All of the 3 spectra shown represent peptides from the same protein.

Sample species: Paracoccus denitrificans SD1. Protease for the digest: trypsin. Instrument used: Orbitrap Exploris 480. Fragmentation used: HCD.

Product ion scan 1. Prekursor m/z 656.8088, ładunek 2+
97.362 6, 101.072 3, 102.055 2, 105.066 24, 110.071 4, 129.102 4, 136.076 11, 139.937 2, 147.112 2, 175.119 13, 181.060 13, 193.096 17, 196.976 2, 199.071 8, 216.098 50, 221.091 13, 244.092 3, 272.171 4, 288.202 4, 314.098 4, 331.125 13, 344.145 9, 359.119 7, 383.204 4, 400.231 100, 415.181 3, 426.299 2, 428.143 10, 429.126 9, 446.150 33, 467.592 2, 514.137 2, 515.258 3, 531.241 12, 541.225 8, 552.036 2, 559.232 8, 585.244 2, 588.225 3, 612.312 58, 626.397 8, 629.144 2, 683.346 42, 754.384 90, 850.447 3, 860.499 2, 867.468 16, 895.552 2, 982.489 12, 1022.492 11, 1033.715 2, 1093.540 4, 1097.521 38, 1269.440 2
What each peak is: 101.072 imm Q; 175.119 y1; 199.071 b2-NH3; 216.098 b2; 244.092 int QD; 314.098 b3-NH3; 331.125 b3; 344.145 int DDI; 359.119 int QDD; 383.204 y3-NH3; 400.231 y3; 415.181 int DDIA; 428.143 b4-H2O; 429.126 b4-NH3; 446.150 b4; 515.258 y4; 531.241 a5; 541.225 b5-H2O; 559.232 b5; 612.312 y5; 683.346 y6; 754.384 y7; 850.447 y8-NH3; 867.468 y8; 982.489 y9; 1097.521 y10
Putative IDs:
- SQDDIAAPDPQR	high

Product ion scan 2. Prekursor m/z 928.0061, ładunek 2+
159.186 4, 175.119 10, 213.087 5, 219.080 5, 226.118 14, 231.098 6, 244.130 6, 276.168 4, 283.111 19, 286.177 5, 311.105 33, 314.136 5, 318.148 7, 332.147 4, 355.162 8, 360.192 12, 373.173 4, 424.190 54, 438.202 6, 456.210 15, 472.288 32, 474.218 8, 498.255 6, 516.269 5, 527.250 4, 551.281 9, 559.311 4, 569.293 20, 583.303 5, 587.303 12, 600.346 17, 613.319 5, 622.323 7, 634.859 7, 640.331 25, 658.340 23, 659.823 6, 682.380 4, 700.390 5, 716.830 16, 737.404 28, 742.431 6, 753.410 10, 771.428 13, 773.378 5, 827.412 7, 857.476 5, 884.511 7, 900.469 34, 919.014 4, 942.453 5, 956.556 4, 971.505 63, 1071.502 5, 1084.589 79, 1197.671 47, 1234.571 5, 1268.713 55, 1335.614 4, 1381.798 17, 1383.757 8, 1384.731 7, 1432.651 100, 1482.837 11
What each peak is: 175.119 y1; 213.087 int TE-H2O; 226.118 b3-H2O; 231.098 int TE; 244.130 b3; 276.168 y2; 286.177 int TLA; 314.136 int TET-H2O; 332.147 int TET; 355.162 b4-H2O; 373.173 b4; 456.210 b5-H2O; 472.288 y4; 474.218 b5; 559.311 a6; 569.293 b6-H2O; 587.303 b6; 600.346 y5; 634.859 y11++; 640.331 b7-H2O; 658.340 b7; 737.404 y6; 753.410 b8-H2O; 771.428 b8; 884.511 b9; 900.469 y7; 971.505 y8; 1084.589 y9; 1197.671 y10; 1268.713 y11; 1381.798 y12; 1482.837 y13
Putative IDs:
- AATETLAIIAYHQPVTR	high

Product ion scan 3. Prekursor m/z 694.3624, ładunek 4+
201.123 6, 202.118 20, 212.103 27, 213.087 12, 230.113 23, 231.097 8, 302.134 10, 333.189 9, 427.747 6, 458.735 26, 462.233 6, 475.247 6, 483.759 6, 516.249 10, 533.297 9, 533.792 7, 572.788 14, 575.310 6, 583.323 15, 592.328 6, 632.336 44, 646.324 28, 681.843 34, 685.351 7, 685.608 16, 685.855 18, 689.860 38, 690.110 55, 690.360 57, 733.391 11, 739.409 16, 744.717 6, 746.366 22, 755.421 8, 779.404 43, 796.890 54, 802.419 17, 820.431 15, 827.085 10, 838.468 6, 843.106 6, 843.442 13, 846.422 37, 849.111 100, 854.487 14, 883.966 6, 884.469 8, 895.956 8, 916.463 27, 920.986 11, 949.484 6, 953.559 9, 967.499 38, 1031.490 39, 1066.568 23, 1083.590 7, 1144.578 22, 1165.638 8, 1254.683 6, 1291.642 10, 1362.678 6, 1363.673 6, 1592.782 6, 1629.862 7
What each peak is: 201.123 int VT; 202.118 a2; 212.103 b2-H2O; 213.087 b2-NH3; 230.113 b2; 231.097 int TE; 302.134 int TEA; 333.189 y3; 458.735 y8++; 462.233 y4; 483.759 b9-H2O++; 516.249 y9++; 533.297 b10-H2O++; 533.792 b10-NH3++; 572.788 y10++; 575.310 y5; 583.323 b11-NH3++; 632.336 y6; 646.324 y11++; 681.843 y12++; 689.860 p-H2O++++; 690.110 p-NH3++++; 690.360 p-NH3++++ 13C; 733.391 b14-H2O++; 746.366 y13++; 779.404 y7; 796.890 y14++; 820.431 b8-NH3; 846.422 y15++; 849.111 y23+++; 895.956 y16++; 916.463 y8; 920.986 b17-H2O++; 967.499 b9-NH3; 1031.490 y9; 1066.568 b10-NH3; 1083.590 b10; 1144.578 y10; 1165.638 b11-NH3; 1291.642 y11; 1362.678 y12; 1363.673 y12 13C; 1592.782 y14
Putative IDs:
- QTPGRPVTFVVTEAFLDHFGLESAR	high

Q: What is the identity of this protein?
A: Condensin subunit ScpB (Pden_1866, A1B369).

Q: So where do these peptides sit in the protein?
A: SQDDIAAPDPQR (2-13), AATETLAIIAYHQPVTR (102-118), QTPGRPVTFVVTEAFLDHFGLESAR (150-174).

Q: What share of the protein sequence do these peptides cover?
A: In residues: 54 of 221, or 24%.